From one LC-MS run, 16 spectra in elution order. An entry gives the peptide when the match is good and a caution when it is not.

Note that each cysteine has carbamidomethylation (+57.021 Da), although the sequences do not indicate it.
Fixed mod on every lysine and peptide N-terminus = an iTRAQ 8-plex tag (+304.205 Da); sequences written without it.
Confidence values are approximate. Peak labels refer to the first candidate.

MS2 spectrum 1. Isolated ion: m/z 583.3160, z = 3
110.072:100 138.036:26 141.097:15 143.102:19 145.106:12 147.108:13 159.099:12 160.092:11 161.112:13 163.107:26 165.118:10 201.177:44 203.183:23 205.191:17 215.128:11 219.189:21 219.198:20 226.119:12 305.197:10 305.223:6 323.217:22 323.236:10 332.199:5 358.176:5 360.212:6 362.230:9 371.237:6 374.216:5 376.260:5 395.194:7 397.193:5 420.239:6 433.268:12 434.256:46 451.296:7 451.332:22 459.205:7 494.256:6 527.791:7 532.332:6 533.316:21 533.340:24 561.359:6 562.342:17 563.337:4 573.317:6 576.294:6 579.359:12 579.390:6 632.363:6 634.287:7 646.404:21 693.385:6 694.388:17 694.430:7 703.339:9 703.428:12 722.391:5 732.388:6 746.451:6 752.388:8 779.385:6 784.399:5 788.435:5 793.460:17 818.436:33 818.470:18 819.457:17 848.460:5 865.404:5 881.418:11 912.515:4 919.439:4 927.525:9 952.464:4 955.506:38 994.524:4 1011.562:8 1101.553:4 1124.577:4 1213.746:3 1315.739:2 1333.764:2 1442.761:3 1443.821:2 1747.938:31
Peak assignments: 110.07 -> immonium H, 434.26 -> b1, 955.51 -> b6, 646.40 -> b3, 533.32 -> b2, 818.47 -> b5, 793.46 -> y4, 694.39 -> y3, 562.34 -> y2-NH3, 703.43 -> b4, 527.79 -> b7^2+, 561.36 -> y2-H2O, 576.29 -> b8-H2O^2+, 912.52 -> y5-H2O
Ranked matches: {"EVLGDHVDQK": "fairly confident, 85%"}
Theoretical neutral mass: 1746.9726 Da
Mass error: -26.5 ppm
Matched intensity: 30%
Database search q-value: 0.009

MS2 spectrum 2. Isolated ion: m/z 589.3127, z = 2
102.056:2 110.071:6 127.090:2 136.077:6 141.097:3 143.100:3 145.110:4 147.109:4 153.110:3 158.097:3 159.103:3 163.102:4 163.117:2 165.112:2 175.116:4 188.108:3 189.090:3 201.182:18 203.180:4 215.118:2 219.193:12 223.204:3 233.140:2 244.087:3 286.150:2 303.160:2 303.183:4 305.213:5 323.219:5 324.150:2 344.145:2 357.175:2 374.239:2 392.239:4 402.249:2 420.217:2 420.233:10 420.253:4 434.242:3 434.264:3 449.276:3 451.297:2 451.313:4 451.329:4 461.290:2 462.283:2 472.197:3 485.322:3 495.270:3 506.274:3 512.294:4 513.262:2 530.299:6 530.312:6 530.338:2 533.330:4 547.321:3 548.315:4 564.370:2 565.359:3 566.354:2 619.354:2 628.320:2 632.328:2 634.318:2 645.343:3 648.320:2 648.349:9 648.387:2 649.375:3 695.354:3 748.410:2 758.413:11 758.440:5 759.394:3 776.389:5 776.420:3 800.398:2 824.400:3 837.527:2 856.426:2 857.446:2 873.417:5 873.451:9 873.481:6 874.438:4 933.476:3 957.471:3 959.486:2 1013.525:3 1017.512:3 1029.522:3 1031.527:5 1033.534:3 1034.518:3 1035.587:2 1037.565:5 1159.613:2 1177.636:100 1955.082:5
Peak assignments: 758.41 -> y7, 420.23 -> b1, 648.35 -> b3, 530.30 -> y5, 305.21 -> intact tag, 392.24 -> a1, 533.33 -> b2, 175.12 -> y1, 303.18 -> y3, 645.34 -> y6, 759.39 -> b4-NH3, 776.42 -> b4, 402.25 -> y4, 215.12 -> y2-NH3, 286.15 -> y3-NH3
Ranked matches: {"DLDQVAGR": "leaning, 80%"}

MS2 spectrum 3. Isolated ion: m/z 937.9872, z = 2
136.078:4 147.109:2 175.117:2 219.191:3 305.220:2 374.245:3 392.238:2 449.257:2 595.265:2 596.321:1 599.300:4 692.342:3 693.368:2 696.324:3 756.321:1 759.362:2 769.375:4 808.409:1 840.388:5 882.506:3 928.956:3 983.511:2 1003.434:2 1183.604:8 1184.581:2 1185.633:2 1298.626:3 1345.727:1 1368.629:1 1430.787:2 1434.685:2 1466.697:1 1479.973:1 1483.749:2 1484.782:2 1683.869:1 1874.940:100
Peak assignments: 1874.94 -> parent, 1183.60 -> y11, 599.30 -> y5, 769.38 -> y7, 692.34 -> b4, 928.96 -> parent-H2O^2+, 1298.63 -> y12, 449.26 -> b2, 175.12 -> y1, 392.24 -> b1, 983.51 -> y9, 1466.70 -> y14-NH3
Ranked matches: {"SGQDAETLGLTGHER": "fairly confident, 90%"}
Theoretical neutral mass: 1873.9437 Da
Mass error: +8.6 ppm
Matched intensity: 72%
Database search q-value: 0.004

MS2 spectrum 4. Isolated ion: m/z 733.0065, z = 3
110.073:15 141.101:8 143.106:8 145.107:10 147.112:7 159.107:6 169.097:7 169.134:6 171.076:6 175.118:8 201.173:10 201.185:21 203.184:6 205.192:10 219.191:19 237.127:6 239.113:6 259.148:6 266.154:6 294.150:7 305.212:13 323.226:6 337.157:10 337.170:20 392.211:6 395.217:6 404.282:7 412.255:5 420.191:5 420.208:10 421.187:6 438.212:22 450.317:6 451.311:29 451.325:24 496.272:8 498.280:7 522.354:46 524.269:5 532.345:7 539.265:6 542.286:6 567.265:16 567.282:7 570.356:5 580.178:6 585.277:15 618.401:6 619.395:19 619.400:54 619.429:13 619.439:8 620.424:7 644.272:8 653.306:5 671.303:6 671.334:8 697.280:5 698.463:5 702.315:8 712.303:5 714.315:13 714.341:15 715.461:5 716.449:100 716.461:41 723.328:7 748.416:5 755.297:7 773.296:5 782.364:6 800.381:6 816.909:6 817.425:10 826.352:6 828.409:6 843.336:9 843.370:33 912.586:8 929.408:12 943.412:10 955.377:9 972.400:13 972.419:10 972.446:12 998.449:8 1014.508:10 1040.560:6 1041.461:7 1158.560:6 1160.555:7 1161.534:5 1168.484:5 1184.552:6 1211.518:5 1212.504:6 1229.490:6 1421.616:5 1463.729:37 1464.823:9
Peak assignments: none made
Ranked matches: not identified

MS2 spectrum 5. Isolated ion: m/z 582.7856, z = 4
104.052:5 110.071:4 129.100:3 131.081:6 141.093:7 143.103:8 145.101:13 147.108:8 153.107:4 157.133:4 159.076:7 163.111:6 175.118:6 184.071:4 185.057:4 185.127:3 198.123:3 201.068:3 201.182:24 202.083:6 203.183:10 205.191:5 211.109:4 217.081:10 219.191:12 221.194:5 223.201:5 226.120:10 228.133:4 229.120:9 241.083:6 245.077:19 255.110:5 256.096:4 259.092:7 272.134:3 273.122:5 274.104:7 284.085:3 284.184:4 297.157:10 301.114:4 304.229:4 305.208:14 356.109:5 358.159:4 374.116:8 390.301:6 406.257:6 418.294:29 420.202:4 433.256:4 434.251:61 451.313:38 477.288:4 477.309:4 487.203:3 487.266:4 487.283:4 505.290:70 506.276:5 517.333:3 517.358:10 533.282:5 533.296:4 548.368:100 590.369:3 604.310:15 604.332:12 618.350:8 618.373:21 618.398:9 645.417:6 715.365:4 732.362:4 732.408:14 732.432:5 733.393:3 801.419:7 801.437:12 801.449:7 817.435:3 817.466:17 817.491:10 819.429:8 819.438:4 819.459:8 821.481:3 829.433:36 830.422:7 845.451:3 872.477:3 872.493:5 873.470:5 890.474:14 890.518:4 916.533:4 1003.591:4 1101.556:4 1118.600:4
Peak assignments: 548.37 -> y2, 505.29 -> b2, 434.25 -> b1, 451.31 -> y1, 618.37 -> b3, 732.41 -> b4, 890.47 -> b6, 801.44 -> b5-H2O, 374.12 -> internal DEE, 819.46 -> b5, 274.10 -> internal SAD, 406.26 -> a1, 873.47 -> b6-NH3, 356.11 -> internal DEE-H2O, 104.05 -> immonium M, 1118.60 -> b8, 1003.59 -> b7, 1101.56 -> b8-NH3, 477.29 -> a2, 487.28 -> b2-H2O, 358.16 -> internal LDE, 821.48 -> y5, 590.37 -> a3, 487.20 -> internal LDEE, 872.48 -> b6-H2O
Ranked matches: {"EALNSALDEEMSADPK": "confident, 99%"}
Theoretical neutral mass: 2327.1776 Da
Mass error: -27.6 ppm
Matched intensity: 43%
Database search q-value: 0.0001

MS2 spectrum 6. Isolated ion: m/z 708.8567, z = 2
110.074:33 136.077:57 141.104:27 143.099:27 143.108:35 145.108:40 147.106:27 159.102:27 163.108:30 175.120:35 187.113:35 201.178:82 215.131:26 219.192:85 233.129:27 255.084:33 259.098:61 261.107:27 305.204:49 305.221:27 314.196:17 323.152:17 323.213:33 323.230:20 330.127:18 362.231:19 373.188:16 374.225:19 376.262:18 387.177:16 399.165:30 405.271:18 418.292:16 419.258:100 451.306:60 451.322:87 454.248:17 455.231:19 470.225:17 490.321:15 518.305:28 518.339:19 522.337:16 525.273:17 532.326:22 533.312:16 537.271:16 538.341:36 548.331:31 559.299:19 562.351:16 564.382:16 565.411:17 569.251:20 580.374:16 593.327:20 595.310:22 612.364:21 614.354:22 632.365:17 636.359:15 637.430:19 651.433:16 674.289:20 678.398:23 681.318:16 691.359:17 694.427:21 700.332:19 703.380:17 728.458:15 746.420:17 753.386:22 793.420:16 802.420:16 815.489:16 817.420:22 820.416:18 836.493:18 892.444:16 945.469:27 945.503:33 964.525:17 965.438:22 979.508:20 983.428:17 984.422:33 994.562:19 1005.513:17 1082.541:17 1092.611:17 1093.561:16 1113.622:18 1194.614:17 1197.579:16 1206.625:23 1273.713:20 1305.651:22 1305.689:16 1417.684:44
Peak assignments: none made
Ranked matches: not identified

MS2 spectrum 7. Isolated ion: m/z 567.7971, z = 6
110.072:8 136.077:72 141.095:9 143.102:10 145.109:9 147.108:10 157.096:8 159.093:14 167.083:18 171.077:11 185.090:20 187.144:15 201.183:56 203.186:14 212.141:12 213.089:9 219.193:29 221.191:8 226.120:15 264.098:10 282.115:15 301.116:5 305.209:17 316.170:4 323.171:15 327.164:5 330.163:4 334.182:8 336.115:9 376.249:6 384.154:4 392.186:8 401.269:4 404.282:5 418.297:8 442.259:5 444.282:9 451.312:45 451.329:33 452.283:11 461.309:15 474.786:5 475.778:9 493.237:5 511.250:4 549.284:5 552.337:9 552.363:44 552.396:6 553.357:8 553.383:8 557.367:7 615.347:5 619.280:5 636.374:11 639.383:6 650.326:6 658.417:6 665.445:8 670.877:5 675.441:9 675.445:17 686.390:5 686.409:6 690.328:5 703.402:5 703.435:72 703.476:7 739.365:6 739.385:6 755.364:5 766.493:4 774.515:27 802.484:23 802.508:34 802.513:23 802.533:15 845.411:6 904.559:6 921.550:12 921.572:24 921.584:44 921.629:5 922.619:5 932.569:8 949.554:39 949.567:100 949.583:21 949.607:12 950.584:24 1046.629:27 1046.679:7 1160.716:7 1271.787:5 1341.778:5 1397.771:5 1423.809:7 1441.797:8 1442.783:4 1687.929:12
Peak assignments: 136.08 -> immonium Y, 703.44 -> b3, 451.31 -> y1, 552.36 -> y2, 802.51 -> b4, 1046.63 -> b6, 774.52 -> a4, 950.58 -> b5 M+1, 921.57 -> a5, 949.58 -> b5, 675.45 -> a3, 305.21 -> intact tag, 461.31 -> b1, 323.17 -> internal PPQ, 1687.93 -> b12, 636.37 -> b8^2+, 336.12 -> internal YGD, 1441.80 -> b10-H2O, 665.45 -> y3, 557.37 -> b2-NH3, 686.41 -> b3-NH3, 670.88 -> b9-H2O^2+, 1442.78 -> b10-NH3, 330.16 -> internal TLD, 511.25 -> internal PPQST, 766.49 -> y4
Ranked matches: {"RLEVFPPQSTLDPSIYGDQTSTITK": "fairly confident, 90%"}
Theoretical neutral mass: 3400.8340 Da
Mass error: -27.9 ppm
Matched intensity: 38%
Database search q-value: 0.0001

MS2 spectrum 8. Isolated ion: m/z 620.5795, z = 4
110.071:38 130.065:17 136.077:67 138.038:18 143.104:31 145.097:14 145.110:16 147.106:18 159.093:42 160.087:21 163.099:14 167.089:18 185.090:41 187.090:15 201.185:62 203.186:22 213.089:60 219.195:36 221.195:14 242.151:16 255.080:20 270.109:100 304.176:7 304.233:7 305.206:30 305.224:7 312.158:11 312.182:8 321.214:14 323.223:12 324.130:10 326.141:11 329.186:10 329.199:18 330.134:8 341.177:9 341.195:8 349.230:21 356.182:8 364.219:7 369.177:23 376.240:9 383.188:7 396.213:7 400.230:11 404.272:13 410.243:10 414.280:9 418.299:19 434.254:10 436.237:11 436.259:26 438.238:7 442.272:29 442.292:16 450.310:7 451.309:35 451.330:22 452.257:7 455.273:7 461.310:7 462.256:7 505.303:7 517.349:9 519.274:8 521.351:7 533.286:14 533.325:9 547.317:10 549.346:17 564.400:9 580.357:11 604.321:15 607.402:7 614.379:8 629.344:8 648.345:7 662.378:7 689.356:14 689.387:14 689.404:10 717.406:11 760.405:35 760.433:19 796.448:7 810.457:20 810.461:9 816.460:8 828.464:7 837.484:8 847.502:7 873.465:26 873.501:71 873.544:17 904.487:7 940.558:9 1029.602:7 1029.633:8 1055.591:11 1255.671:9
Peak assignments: none made
Ranked matches: no reliable match

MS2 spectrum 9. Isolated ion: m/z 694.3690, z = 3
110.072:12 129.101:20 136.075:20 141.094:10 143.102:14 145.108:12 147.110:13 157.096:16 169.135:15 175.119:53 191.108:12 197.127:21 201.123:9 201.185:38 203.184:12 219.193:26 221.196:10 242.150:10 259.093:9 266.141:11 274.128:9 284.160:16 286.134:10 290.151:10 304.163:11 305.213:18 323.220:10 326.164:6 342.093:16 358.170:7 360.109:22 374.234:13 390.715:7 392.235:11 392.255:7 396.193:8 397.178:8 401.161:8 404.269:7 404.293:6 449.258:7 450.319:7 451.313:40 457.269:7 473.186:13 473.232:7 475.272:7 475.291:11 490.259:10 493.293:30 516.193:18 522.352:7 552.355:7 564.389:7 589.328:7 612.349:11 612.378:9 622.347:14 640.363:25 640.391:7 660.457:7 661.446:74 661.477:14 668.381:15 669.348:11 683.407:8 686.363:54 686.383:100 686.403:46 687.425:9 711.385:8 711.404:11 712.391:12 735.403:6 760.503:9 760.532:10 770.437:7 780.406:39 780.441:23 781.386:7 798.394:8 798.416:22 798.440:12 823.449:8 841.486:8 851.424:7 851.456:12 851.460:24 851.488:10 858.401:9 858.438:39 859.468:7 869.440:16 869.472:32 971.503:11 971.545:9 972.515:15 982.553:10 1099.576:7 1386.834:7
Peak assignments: 686.38 -> y6, 175.12 -> y1, 858.44 -> y8, 780.41 -> b5-H2O, 869.47 -> b6, 493.29 -> b2, 640.36 -> b3, 305.21 -> intact tag, 284.16 -> internal PVS, 668.38 -> y6-H2O, 622.35 -> b3-H2O, 851.46 -> b6-H2O, 712.39 -> y14-H2O^2+, 798.44 -> b5, 669.35 -> y6-NH3, 711.40 -> b4, 971.50 -> y9, 490.26 -> y4, 290.15 -> y2, 982.55 -> b7, 683.41 -> a4, 589.33 -> y5, 473.23 -> y4-NH3, 1099.58 -> y10, 770.44 -> a5
Ranked matches: {"STFASAIQIGDPVSIDR": "confident, 99%"}
Theoretical neutral mass: 2080.1107 Da
Mass error: -12.3 ppm
Matched intensity: 33%
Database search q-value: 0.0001

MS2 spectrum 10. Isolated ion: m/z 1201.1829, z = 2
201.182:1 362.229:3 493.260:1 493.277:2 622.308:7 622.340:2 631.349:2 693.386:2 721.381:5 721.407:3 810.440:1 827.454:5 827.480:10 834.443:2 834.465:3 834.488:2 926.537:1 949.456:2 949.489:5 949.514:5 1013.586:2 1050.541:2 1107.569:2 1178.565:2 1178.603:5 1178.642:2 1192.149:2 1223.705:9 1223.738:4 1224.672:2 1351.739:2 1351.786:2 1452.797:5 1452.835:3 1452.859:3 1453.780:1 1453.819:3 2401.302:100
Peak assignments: none made
Ranked matches: unidentified

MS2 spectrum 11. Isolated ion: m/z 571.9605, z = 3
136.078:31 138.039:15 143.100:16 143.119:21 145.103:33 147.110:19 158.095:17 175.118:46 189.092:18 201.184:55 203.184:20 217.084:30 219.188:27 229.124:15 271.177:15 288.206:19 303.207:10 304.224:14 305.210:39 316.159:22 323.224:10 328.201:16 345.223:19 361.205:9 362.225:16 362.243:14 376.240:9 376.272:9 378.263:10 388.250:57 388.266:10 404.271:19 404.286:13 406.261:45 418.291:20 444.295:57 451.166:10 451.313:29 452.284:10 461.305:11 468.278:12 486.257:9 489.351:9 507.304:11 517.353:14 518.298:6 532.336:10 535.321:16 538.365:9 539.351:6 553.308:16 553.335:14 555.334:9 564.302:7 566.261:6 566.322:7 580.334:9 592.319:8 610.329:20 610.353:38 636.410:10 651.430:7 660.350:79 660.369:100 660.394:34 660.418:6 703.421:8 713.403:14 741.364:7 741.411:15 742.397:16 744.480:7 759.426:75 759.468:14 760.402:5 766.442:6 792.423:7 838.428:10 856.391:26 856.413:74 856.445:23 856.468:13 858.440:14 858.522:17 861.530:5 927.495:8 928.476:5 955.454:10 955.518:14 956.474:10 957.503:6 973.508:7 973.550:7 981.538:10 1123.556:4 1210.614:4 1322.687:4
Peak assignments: 660.37 -> y6, 759.43 -> y7, 856.41 -> b5, 444.30 -> y4, 175.12 -> y1, 406.26 -> b1, 610.35 -> b3, 345.22 -> y3, 288.21 -> y2, 158.10 -> y1-NH3, 535.32 -> b2-H2O, 742.40 -> y7-NH3, 328.20 -> y3-NH3, 741.41 -> y7-H2O, 271.18 -> y2-NH3, 553.34 -> b2, 955.52 -> y9-H2O, 378.26 -> a1, 451.17 -> internal FGMD, 555.33 -> y5-H2O, 973.55 -> y9, 1123.56 -> b8-H2O
Ranked matches: {"TFGMDVVSEVGLR": "confident, 99%"}
Theoretical neutral mass: 1712.9074 Da
Mass error: -27.8 ppm
Matched intensity: 36%
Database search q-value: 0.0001

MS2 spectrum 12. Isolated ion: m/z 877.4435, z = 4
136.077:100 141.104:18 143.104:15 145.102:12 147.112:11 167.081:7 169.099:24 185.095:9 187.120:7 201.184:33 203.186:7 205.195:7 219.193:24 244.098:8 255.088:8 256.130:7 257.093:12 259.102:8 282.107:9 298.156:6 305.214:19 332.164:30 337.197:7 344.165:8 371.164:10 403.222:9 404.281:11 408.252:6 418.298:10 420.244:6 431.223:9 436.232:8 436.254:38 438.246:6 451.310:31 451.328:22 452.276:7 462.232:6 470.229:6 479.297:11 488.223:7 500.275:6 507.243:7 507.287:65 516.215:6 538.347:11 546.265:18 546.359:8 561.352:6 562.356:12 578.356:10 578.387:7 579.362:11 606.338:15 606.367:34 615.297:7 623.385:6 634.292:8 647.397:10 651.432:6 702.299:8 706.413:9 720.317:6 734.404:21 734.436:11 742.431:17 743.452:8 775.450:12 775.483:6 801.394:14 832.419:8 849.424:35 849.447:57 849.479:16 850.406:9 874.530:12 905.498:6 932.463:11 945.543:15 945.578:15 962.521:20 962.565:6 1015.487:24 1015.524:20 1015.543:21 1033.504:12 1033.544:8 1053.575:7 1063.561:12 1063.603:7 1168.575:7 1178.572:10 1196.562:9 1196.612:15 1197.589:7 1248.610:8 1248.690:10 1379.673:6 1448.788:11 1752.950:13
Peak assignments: 136.08 -> immonium Y, 507.29 -> b2, 849.45 -> b5, 436.25 -> b1, 606.37 -> b3, 451.31 -> y1, 734.40 -> b4, 1015.52 -> b7-H2O, 962.52 -> y5, 742.43 -> y3, 1196.61 -> b8, 562.36 -> y2-NH3, 1063.56 -> y6, 479.30 -> a2, 932.46 -> y14-NH3^2+, 578.36 -> a3, 1178.57 -> b8-H2O, 431.22 -> internal PAYV, 706.41 -> a4, 832.42 -> b5-NH3, 1033.54 -> b7, 905.50 -> y4, 1379.67 -> y9, 408.25 -> a1
Ranked matches: {"MAVQDPSYPAYVDSSVIMGQTGYYQK": "confident, 99%"}
Theoretical neutral mass: 3505.7359 Da
Mass error: +2.6 ppm
Matched intensity: 39%
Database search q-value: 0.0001

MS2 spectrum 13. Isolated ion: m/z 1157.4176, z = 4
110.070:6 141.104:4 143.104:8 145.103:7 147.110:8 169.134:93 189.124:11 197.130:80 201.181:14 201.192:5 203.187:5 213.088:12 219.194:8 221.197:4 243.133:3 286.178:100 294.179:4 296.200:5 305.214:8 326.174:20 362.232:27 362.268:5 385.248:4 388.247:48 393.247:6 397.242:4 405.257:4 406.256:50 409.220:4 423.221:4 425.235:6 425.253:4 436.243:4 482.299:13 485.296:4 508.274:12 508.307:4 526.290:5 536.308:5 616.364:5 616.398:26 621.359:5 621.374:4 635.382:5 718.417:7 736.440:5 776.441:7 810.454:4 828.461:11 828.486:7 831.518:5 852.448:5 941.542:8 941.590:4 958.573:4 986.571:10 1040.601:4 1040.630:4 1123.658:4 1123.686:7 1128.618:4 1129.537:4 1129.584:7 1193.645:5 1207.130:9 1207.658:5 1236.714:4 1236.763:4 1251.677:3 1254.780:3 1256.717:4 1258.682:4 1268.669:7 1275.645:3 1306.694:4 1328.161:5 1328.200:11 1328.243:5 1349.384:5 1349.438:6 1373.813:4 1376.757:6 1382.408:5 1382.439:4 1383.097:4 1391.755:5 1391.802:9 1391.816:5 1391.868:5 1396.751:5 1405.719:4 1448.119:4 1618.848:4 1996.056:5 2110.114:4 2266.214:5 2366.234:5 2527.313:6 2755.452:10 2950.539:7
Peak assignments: 286.18 -> y3, 406.26 -> b1, 616.40 -> b3, 326.17 -> internal LPD, 482.30 -> y5, 189.12 -> y2, 305.21 -> intact tag, 828.49 -> b5, 1268.67 -> b29^3+, 110.07 -> immonium H, 635.38 -> internal PLPDIV, 1349.38 -> b31^3+, 1391.82 -> b10, 296.20 -> internal VPV, 526.29 -> internal PDIVT, 536.31 -> internal PLPDI, 1391.76 -> y14-H2O, 1040.63 -> b7, 1373.81 -> b10-H2O, 485.30 -> b2-H2O, 385.25 -> y4, 810.45 -> b5-H2O, 1236.76 -> b9-H2O, 1123.66 -> b8-H2O, 1382.44 -> b32^3+, 1254.78 -> b9, 1251.68 -> b17-H2O^2+
Ranked matches: {"TPLPDIVTIHPPKEEEDYIRPPAAVLSSEIEVPVPVA": "fairly confident, 90%"}
Theoretical neutral mass: 4625.5458 Da
Mass error: +20.6 ppm
Matched intensity: 33%
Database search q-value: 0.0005

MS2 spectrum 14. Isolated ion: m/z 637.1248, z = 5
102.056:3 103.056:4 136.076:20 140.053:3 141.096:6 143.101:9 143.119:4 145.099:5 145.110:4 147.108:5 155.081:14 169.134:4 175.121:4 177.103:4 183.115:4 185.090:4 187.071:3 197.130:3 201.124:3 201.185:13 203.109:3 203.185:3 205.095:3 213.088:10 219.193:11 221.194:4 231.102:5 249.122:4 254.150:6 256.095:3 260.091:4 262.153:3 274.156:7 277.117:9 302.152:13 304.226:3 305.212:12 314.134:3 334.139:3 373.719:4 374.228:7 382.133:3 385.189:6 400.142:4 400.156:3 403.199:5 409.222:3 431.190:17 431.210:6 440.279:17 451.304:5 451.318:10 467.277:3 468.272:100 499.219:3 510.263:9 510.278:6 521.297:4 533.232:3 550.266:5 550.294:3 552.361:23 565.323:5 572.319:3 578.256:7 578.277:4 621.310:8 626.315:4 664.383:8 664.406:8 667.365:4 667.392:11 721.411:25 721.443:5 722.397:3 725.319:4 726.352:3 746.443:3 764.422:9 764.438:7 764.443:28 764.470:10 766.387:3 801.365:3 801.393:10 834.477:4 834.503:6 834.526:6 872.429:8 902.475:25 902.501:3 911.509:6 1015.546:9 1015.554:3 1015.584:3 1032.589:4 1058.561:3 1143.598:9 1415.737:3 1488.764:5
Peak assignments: 468.27 -> b1, 764.44 -> y4, 721.41 -> b4, 552.36 -> y2, 136.08 -> immonium Y, 431.19 -> internal PGFE, 440.28 -> a1, 305.21 -> intact tag, 667.39 -> y3, 451.32 -> y1, 664.41 -> b3, 578.26 -> internal PGFEF, 911.51 -> y5, 834.50 -> b5, 254.15 -> internal PVG, 431.21 -> internal TVTE, 565.32 -> b2, 1488.76 -> y10, 373.72 -> y4-H2O^2+, 314.13 -> internal PDT, 746.44 -> y4-H2O, 102.06 -> immonium E, 334.14 -> internal GFE
Ranked matches: {"YPVGISGDGTVTELPGFEFFPDTK": "fairly confident, 90%"}
Theoretical neutral mass: 3180.6481 Da
Mass error: -19.0 ppm
Matched intensity: 44%
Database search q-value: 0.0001

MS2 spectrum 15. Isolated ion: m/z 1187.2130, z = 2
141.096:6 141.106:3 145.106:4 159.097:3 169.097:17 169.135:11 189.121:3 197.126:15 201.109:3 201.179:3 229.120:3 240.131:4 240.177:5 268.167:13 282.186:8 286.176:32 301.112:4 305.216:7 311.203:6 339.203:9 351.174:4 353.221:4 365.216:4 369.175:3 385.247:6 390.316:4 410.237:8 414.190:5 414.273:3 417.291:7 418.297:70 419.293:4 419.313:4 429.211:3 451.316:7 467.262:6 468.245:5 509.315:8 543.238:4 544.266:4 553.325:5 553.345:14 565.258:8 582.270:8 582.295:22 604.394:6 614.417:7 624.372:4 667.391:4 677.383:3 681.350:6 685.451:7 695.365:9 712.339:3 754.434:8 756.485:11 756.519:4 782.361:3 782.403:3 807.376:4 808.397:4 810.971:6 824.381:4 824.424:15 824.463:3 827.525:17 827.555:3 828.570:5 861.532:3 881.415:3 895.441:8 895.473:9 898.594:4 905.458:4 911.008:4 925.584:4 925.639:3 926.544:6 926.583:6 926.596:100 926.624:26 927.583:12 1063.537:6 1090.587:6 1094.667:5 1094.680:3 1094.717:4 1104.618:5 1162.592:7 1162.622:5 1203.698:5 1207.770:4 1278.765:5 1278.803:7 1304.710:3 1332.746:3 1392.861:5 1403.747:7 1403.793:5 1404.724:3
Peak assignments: 926.60 -> b7, 418.30 -> b1, 286.18 -> y3, 827.53 -> b6, 268.17 -> y3-H2O, 756.49 -> b5, 339.20 -> internal PVAA, 410.24 -> internal PVAAA, 614.42 -> b3, 1278.80 -> b11, 685.45 -> b4, 385.25 -> y4, 467.26 -> internal PALAN, 1392.86 -> b12, 553.33 -> y6, 301.11 -> internal AND, 365.22 -> internal PAVP, 1207.77 -> b10, 624.37 -> y7, 189.12 -> y2, 369.18 -> internal EAPA, 1094.68 -> b9
Ranked matches: {"IPVAAAVPALANDIEAPAVPVA": "confident, 99%"}
Theoretical neutral mass: 2372.3622 Da
Mass error: +20.7 ppm
Matched intensity: 41%
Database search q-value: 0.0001

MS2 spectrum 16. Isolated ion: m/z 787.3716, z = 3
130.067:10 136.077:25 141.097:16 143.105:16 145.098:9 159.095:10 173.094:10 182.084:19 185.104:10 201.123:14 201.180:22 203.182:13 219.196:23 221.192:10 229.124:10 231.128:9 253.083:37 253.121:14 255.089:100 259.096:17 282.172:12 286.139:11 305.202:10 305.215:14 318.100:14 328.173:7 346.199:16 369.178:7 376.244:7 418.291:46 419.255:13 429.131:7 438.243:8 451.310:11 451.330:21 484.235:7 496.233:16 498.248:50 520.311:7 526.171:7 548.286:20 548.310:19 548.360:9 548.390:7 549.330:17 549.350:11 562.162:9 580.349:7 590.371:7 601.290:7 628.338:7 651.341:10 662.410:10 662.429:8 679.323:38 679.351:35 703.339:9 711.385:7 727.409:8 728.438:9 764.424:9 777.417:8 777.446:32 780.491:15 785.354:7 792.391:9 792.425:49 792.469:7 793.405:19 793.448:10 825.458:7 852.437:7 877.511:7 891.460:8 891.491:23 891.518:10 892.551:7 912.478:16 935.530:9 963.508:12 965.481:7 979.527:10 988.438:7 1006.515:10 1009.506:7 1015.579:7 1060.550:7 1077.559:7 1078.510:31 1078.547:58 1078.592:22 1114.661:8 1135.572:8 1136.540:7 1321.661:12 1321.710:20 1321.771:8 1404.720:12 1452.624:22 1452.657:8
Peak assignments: 792.43 -> b4, 679.35 -> b3, 136.08 -> immonium Y, 891.49 -> b5, 548.31 -> b2, 182.08 -> y1, 253.12 -> y2, 305.22 -> intact tag, 419.26 -> b1, 1006.52 -> b6, 651.34 -> a3, 1452.66 -> b10, 1135.57 -> b7, 520.31 -> a2
Ranked matches: {"NEMIVDESDDVVDAVTAAY": "fairly confident, 90%"}
Theoretical neutral mass: 2359.1044 Da
Mass error: -4.8 ppm
Matched intensity: 17%
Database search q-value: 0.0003

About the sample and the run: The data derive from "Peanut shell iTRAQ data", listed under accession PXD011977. Source species: Arachis hypogaea. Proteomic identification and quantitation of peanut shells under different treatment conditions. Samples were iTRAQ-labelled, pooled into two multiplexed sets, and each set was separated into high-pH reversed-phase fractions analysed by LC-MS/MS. The sample: run type: fraction series; material: shell; extract: high-pH reversed-phase peptide fraction; itraq channels: mixed treatment conditions. The enzyme used for digestion was trypsin. Instrument | TripleTOF 5600.